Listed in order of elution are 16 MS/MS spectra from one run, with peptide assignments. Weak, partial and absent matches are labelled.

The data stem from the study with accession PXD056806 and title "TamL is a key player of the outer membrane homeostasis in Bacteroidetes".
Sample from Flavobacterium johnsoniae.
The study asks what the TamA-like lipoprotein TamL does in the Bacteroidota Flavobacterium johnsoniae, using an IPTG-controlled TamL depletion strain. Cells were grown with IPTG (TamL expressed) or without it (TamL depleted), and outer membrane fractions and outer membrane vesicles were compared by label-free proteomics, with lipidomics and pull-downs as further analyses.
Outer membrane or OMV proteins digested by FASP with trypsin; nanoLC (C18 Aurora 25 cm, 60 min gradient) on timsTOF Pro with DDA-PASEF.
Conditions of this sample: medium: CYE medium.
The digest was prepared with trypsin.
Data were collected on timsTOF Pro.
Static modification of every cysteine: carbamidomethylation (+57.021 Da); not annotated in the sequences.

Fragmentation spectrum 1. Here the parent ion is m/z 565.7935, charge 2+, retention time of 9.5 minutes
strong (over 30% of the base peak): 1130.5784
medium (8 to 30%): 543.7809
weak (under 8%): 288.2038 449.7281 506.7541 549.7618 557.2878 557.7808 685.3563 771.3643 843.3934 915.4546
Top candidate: TPTEERELR
Estimated confidence: 0.60
Marked peaks: 288.2038 y_2 | 843.3934 b_7 | 685.3563 y_5-NH3 | 915.4546 y_7-NH3 | 506.7541 y_8-NH3++ | 557.2878 precursor-NH3++ | 1130.5784 precursor

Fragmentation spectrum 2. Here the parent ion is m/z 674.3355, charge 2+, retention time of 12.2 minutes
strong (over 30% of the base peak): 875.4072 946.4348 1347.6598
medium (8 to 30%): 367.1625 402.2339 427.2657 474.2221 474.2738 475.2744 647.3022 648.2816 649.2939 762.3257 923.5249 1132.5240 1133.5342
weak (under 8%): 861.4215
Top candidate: SKSVALDSCPQR
Estimated confidence: 0.90
Calculated mass: 1346.6612 Da | Protein match: Small ribosomal subunit protein uS12 (rpsL, A5FMY5) | Species: Flavobacterium johnsoniae
Marked peaks: 647.3022 y_5 | 762.3257 y_6 | 875.4072 y_7 | 946.4348 y_8 | 1132.5240 y_10 | 402.2339 b_4

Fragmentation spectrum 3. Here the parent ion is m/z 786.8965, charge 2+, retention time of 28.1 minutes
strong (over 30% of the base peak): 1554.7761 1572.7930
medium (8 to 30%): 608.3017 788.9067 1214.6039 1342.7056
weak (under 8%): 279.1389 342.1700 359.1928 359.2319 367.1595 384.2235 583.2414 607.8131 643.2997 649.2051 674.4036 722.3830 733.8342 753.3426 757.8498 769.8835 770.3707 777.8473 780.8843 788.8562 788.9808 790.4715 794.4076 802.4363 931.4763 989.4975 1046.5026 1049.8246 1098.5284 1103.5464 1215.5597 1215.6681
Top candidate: ETKPADEELTLGNR
Estimated confidence: 0.90
Calculated mass: 1571.7791 Da | Protein match: Late embryogenesis abundant protein (SAMN05444388_101126, A0A1M6RQP1) | Species: Flavobacterium johnsoniae
Marked peaks: 802.4363 y_7 | 931.4763 y_8 | 1046.5026 y_9 | 1214.6039 y_11 | 607.8131 y_11++ | 1342.7056 y_12 | 722.3830 y_13++ | 359.1928 b_3 | 342.1700 b_3-NH3 | 753.3426 b_7-H2O | 1572.7930 precursor

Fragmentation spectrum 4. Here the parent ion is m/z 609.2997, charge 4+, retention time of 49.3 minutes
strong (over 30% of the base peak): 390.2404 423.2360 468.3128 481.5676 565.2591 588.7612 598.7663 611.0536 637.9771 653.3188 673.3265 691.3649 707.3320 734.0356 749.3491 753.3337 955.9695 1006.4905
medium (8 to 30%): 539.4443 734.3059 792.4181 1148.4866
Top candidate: THIATPIEEHLNECVHYATAK
Estimated confidence: 0.90
Calculated mass: 2433.1747 Da | Protein match: Nicotinamide-nucleotide adenylyltransferase, NadR type (SAMN05444388_101345, A0A1M5GBS0) | Species: Flavobacterium johnsoniae
Marked peaks: 390.2404 y_4 | 653.3188 y_11++ | 481.5676 y_12+++ | 955.9695 y_16++ | 1006.4905 y_17++ | 423.2360 b_4 | 673.3265 y_6-NH3

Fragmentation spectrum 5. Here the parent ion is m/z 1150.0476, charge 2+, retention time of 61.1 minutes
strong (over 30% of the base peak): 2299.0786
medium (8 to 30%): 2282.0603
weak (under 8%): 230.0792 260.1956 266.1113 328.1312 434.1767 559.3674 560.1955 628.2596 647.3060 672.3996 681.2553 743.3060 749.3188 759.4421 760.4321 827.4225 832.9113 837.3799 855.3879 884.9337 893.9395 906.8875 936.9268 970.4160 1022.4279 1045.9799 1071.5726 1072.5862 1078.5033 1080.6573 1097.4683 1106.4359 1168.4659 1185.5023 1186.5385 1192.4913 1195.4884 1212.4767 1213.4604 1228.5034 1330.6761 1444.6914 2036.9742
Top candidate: YTFTDNIDGSNPNTSNANILK
Estimated confidence: 0.90
Calculated mass: 2298.0764 Da | Protein match: DUF6089 domain-containing protein (SAMN05444388_101220, A0A1M5G1Z7) | Species: Flavobacterium johnsoniae
Marked peaks: 260.1956 y_2 | 672.3996 y_6 | 759.4421 y_7 | 1071.5726 y_10 | 1444.6914 y_14 | 893.9395 y_17++ | 628.2596 b_5 | 855.3879 b_7 | 970.4160 b_8 | 1228.5034 b_11 | 827.4225 y_16-H2O++ | 884.9337 y_17-H2O++ | 837.3799 b_7-H2O | 2299.0786 precursor

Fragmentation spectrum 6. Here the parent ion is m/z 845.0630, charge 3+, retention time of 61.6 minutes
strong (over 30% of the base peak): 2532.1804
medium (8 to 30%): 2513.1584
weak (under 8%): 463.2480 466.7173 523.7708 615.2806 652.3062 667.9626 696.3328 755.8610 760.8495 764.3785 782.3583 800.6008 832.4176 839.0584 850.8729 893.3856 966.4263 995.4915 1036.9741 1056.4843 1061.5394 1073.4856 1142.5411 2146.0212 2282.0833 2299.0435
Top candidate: YSHGFRSPIEESFYDNAANLSK with an M+1 precursor
Estimated confidence: 0.90
Calculated mass: 2531.1717 Da
Marked peaks: 832.4176 y_8 | 995.4915 y_9 | 1142.5411 y_10 | 2282.0833 y_20 | 466.7173 b_8++ | 652.3062 b_11++ | 850.8729 b_14++ | 2299.0435 b_20 | 760.8495 b_13-NH3++ | 839.0584 precursor-NH3+++ | 2532.1804 precursor

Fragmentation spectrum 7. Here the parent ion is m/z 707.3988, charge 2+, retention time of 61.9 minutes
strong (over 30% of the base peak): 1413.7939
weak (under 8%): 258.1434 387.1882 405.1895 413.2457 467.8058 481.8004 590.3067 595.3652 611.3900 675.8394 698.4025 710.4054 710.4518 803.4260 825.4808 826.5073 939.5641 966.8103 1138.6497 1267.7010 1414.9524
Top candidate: LRDLIVDIAEEK
Estimated confidence: 0.90
Calculated mass: 1412.7875 Da | Protein match: Putative aminopeptidase FrvX (SAMN05444388_1213, A0A1M5VX48) | Species: Flavobacterium johnsoniae
Marked peaks: 803.4260 y_7 | 611.3900 b_5 | 710.4518 b_6 | 825.4808 b_7 | 413.2457 b_7++ | 1138.6497 b_10 | 1267.7010 b_11 | 258.1434 y_2-H2O | 387.1882 y_3-H2O | 698.4025 precursor-H2O++ | 1413.7939 precursor

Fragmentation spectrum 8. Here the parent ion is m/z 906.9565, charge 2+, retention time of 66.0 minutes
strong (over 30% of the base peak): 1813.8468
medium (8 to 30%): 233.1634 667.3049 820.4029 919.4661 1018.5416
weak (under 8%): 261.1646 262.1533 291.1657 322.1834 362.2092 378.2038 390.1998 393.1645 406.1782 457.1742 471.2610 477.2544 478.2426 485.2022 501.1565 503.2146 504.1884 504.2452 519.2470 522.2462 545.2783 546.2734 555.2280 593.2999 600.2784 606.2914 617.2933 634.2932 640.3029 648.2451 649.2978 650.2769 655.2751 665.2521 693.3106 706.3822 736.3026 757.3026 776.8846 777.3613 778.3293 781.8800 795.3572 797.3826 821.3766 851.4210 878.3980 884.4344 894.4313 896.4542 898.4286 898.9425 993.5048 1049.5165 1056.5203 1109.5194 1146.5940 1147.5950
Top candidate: LFENYQVVDLNTETK
Estimated confidence: 0.99
Calculated mass: 1811.8941 Da | Protein match: L-aspartate oxidase (SAMN05444388_11231, A0A1M5TTA7) | Species: Flavobacterium johnsoniae
Marked peaks: 478.2426 y_4 | 820.4029 y_7 | 919.4661 y_8 | 1018.5416 y_9 | 1146.5940 y_10 | 776.8846 y_13++ | 261.1646 b_2 | 390.1998 b_3 | 504.2452 b_4 | 667.3049 b_5 | 795.3572 b_6 | 894.4313 b_7 | 993.5048 b_8 | 649.2978 b_5-H2O | 650.2769 b_5-NH3 | 777.3613 b_6-H2O | 778.3293 b_6-NH3 | 233.1634 a_2 | 362.2092 a_3 | 898.4286 precursor-NH3++ | 1147.5950 y_10 isotope

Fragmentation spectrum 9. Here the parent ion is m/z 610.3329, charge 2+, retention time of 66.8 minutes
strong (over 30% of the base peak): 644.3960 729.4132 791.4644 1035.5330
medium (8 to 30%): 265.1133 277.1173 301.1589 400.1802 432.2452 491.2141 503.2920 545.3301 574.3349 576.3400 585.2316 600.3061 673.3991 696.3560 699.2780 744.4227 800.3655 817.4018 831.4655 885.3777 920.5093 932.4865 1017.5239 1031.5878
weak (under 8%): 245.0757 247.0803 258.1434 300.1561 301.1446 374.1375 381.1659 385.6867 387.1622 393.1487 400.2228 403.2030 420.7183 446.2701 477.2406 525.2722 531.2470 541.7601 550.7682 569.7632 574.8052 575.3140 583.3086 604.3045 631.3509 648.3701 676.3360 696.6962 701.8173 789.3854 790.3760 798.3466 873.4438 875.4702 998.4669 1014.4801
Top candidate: ALDEFVIEGVK
Estimated confidence: 0.99
Calculated mass: 1218.6496 Da
Marked peaks: 432.2452 y_4 | 545.3301 y_5 | 644.3960 y_6 | 791.4644 y_7 | 920.5093 y_8 | 1035.5330 y_9 | 300.1561 b_3 | 1017.5239 y_9-H2O | 245.0757 int(DE) | 277.1173 int(EF) | 491.2141 int(DEFV)
Probable co-eluting peptide: HNFGENVSLTGVAGGTIR (3+), giving 446.2701 y_4 | 503.2920 y_5 | 673.3991 y_7 | 798.3466 b_7 | 831.4655 y_9 | 885.3777 b_8 | 998.4669 b_9 | 1031.5878 y_11

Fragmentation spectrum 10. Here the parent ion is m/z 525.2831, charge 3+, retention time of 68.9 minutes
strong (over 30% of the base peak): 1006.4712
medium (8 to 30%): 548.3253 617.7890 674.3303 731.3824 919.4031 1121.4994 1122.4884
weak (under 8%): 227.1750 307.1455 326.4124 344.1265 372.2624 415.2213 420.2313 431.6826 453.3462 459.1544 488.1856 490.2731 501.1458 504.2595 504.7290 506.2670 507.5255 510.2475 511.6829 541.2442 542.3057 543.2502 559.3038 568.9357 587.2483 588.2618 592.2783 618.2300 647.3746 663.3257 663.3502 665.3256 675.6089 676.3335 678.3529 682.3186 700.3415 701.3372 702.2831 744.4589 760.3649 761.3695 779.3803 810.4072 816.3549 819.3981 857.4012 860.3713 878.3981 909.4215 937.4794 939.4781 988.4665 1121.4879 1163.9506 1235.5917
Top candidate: ILLIDPMDDKLCK
Estimated confidence: 0.99
Calculated mass: 1572.8255 Da | Protein match: Uncharacterized protein (Fjoh_4367, A5FBP1) | Species: Flavobacterium johnsoniae
Marked peaks: 307.1455 y_2 | 420.2313 y_3 | 548.3253 y_4 | 663.3502 y_5 | 909.4215 y_7 | 1006.4712 y_8 | 1121.4994 y_9 | 617.7890 y_10++ | 674.3303 y_11++ | 227.1750 b_2 | 453.3462 b_4 | 760.3649 y_6-H2O | 988.4665 y_8-H2O | 665.3256 y_11-H2O++ | 344.1265 int(DPM) | 459.1544 int(DPMD) | 587.2483 int(PMDDK)

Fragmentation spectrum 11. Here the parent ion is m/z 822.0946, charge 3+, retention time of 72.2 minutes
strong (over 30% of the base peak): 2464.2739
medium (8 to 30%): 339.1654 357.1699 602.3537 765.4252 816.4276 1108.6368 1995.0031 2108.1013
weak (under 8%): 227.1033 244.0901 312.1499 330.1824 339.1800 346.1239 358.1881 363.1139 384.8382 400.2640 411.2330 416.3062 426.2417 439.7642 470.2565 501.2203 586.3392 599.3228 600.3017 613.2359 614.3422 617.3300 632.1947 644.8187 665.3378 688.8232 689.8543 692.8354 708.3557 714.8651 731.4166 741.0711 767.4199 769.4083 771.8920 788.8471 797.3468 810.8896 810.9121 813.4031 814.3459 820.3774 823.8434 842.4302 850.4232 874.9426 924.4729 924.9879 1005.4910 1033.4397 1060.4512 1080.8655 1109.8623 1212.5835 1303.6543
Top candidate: ENLLFVKPNATDEDLYDALKR
Estimated confidence: 0.99
Calculated mass: 2463.2646 Da
Marked peaks: 416.3062 y_3 | 602.3537 y_5 | 765.4252 y_6 | 439.7642 y_7++ | 810.8896 y_14++ | 874.9426 y_15++ | 924.4729 y_16++ | 1995.0031 y_17 | 2108.1013 y_18 | 244.0901 b_2 | 357.1699 b_3 | 470.2565 b_4 | 617.3300 b_5 | 614.3422 b_11++ | 850.4232 b_15++ | 339.1654 b_3-H2O | 599.3228 b_5-H2O | 600.3017 b_5-NH3 | 1108.6368 b_10-H2O | 816.4276 precursor-NH3+++ | 346.1239 int(TDE) | 411.2330 int(KPNA)

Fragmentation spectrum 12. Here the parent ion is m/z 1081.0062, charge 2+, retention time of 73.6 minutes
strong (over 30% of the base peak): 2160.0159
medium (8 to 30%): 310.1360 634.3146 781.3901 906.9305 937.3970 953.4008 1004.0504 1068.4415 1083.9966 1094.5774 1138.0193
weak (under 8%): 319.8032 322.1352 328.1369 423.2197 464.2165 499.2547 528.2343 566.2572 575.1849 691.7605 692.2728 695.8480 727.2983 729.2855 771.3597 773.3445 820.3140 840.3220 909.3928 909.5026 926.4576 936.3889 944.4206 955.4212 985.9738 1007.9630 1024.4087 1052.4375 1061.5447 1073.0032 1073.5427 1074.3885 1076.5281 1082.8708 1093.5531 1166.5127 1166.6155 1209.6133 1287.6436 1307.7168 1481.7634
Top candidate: VYSMMNEVNPSKFPNLYQ
Estimated confidence: 0.90
Calculated mass: 2160.0020 Da
Marked peaks: 310.1360 y_2 | 423.2197 y_3 | 634.3146 y_5 | 781.3901 y_6 | 1093.5531 y_9 | 1068.4415 b_9 | 1007.9630 b_17++ | 1076.5281 y_9-NH3 | 936.3889 b_8-H2O

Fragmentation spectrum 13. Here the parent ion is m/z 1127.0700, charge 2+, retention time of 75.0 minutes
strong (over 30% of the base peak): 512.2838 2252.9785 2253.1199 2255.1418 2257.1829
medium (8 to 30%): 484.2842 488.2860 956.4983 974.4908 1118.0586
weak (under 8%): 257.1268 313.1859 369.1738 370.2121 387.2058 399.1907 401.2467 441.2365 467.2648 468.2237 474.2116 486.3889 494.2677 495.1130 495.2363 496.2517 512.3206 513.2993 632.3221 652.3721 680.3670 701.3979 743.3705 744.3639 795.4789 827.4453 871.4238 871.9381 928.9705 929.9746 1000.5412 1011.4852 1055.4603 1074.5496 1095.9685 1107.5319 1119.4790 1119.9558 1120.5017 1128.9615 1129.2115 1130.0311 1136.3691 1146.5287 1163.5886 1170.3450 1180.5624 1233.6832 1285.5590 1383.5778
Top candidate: AAQAGIPAFFTPAGYGTEVAEGK
Estimated confidence: 0.90
Calculated mass: 2252.1113 Da | Protein match: 3-oxoacid CoA-transferase subunit A (atoD, Q8KRN8) | Species: Flavobacterium johnsoniae
Marked peaks: 632.3221 y_6 | 871.4238 y_17++ | 399.1907 b_5 | 512.2838 b_6 | 680.3670 b_8 | 827.4453 b_9 | 974.4908 b_10 | 494.2677 b_6-H2O | 956.4983 b_10-H2O | 484.2842 a_6 | 652.3721 a_8 | 1118.0586 precursor-H2O++ | 2253.1199 precursor

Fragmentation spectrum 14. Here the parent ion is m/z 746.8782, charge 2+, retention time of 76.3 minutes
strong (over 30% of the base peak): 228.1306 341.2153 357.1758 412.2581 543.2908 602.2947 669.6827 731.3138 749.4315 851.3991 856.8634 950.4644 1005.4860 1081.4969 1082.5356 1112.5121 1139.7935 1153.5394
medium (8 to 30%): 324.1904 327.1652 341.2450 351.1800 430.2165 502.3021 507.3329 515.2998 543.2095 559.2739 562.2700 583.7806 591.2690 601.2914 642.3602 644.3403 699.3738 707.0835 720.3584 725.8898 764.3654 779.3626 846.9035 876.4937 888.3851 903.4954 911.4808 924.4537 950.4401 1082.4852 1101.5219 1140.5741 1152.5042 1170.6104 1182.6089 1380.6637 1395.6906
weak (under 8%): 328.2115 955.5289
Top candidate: INIAMVSYYFGSK
Estimated confidence: 0.99
Calculated mass: 1491.7432 Da
Marked peaks: 601.2914 y_5 | 764.3654 y_6 | 851.3991 y_7 | 950.4644 y_8 | 1081.4969 y_9 | 228.1306 b_2 | 341.2153 b_3 | 412.2581 b_4 | 543.2908 b_5 | 642.3602 b_6 | 324.1904 b_3-NH3 | 515.2998 a_5

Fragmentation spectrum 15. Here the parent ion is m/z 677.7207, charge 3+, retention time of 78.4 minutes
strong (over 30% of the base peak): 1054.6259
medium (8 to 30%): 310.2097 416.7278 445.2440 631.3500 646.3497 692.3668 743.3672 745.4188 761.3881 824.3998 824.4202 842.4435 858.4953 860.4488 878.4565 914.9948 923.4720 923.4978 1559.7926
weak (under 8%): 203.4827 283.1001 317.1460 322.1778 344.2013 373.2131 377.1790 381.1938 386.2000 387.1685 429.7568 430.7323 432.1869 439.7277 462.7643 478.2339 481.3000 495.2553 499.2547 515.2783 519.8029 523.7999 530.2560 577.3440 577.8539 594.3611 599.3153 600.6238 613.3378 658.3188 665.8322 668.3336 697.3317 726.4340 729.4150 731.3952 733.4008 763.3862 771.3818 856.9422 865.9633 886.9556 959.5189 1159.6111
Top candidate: TFTITQSVVPVLVNATVNK
Estimated confidence: 0.90
Calculated mass: 2030.1412 Da | Protein match: SprB (sprB, A1E5U5) | Species: Flavobacterium johnsoniae
Marked peaks: 646.3497 y_6 | 745.4188 y_7 | 373.2131 y_7++ | 858.4953 y_8 | 429.7568 y_8++ | 1054.6259 y_10 | 577.3440 y_11++ | 692.3668 b_6 | 878.4565 b_8 | 515.2783 y_5-NH3 | 445.2440 b_4-H2O | 761.3881 b_7-H2O | 860.4488 b_8-H2O | 959.5189 b_9-H2O | 322.1778 a_3 | 310.2097 int(PVL) | 317.1460 int(TQS) | 386.2000 int(VNAT) | 594.3611 int(PVLVNA)

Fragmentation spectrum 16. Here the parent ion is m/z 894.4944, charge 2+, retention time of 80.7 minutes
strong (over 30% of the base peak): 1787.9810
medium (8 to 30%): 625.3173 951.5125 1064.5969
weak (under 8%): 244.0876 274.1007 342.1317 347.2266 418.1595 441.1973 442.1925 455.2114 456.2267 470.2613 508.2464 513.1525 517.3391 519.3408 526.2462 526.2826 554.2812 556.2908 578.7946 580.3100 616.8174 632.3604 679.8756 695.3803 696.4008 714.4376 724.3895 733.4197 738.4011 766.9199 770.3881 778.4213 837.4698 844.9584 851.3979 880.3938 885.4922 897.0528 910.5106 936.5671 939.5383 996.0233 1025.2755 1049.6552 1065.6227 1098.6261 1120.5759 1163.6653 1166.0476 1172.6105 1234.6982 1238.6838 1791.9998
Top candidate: VPEDLAVIAFTDGIISK
Estimated confidence: 0.99
Calculated mass: 1786.9717 Da
Marked peaks: 347.2266 y_3 | 517.3391 y_5 | 632.3604 y_6 | 951.5125 y_9 | 1064.5969 y_10 | 1163.6653 y_11 | 1234.6982 y_12 | 844.9584 y_16++ | 441.1973 b_4 | 554.2812 b_5 | 625.3173 b_6 | 724.3895 b_7 | 837.4698 b_8 | 526.2826 a_5 | 885.4922 precursor-H2O++ | 1787.9810 precursor | 274.1007 int(TDG) | 342.1317 int(PED) | 455.2114 int(PEDL) | 526.2462 int(PEDLA)